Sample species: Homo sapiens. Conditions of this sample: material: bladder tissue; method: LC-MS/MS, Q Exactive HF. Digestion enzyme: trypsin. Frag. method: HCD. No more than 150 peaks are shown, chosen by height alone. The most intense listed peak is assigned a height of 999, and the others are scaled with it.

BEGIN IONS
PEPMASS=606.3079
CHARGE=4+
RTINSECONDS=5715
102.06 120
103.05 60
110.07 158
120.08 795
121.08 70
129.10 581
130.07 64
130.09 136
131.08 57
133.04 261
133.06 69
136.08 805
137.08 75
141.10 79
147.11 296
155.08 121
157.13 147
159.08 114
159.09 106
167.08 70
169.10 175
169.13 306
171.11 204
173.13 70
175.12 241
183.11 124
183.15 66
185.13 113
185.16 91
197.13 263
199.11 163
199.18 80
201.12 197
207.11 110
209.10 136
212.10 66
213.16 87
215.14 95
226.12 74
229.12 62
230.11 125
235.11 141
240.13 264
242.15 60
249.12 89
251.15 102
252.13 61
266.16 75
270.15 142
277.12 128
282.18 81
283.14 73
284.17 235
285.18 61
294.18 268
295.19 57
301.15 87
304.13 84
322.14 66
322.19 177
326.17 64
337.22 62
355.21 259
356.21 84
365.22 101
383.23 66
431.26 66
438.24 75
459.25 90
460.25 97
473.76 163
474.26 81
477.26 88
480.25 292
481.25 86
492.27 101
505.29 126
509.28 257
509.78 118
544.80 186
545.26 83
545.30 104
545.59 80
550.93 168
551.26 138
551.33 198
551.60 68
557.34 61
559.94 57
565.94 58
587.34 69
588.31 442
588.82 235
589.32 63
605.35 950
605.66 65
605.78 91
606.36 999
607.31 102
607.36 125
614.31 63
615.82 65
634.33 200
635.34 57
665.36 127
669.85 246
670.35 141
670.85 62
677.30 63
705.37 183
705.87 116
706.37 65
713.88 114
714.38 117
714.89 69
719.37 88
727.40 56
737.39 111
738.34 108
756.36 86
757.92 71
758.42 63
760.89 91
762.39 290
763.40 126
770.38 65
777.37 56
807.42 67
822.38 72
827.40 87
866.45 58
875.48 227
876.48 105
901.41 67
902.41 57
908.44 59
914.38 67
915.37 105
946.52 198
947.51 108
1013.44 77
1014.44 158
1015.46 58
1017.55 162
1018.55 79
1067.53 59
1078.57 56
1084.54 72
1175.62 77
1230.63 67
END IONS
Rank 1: EKPGPLDFEAYSAAALQEAMKR
ID confidence: 0.99
Modified residues: none
Chemical formula: C107H168N28O34S
Share of listed intensity explained: 38%
Backbone bonds with an ion: 12 of 21
Protein match: F-BAR domain only protein 1 (FCHO1, O14526)
Position in protein: 261-282
Taxon: Homo sapiens
Explained peaks:
- a1, 102.06
- imm. F, 120.08
- imm. F M+1, 121.08
- imm. Y, 136.08
- imm. Y M+1, 137.08
- b3-H2O(2+), 169.10
- y1, 175.12
- int SAA-H2O, 212.10
- int SAA, 230.11
- b2-H2O, 240.13
- int PGP, 252.13
- int SAAA, 301.15
- int AYS-H2O, 304.13
- int AYS, 322.14
- int PLD, 326.17
- int PGPL, 365.22
- y7(2+), 438.24
- y8(2+), 473.76
- y8(2+) M+1, 474.26
- int PGPLD, 480.25
- int PGPLD M+1, 481.25
- y4, 505.29
- y10(2+), 544.80
- y10(2+) M+1, 545.30
- y11(2+), 588.31
- y11(2+) M+1, 588.82
- y11(2+) M+2, 589.32
- y5, 634.33
- y5 M+1, 635.34
- y12(2+), 669.85
- y12(2+) M+1, 670.35
- y12(2+) M+2, 670.85
- y13(2+), 705.37
- y13(2+) M+1, 705.87
- y13(2+) M+2, 706.37
- b7-H2O, 719.37
- b7, 737.39
- y14-H2O(2+), 760.89
- y6, 762.39
- y6 M+1, 763.40
- b8-H2O, 866.45
- y7, 875.48
- y7 M+1, 876.48
- y8, 946.52
- y8 M+1, 947.51
- y9, 1017.55
- y9 M+1, 1018.55
- b10, 1084.54
- y11, 1175.62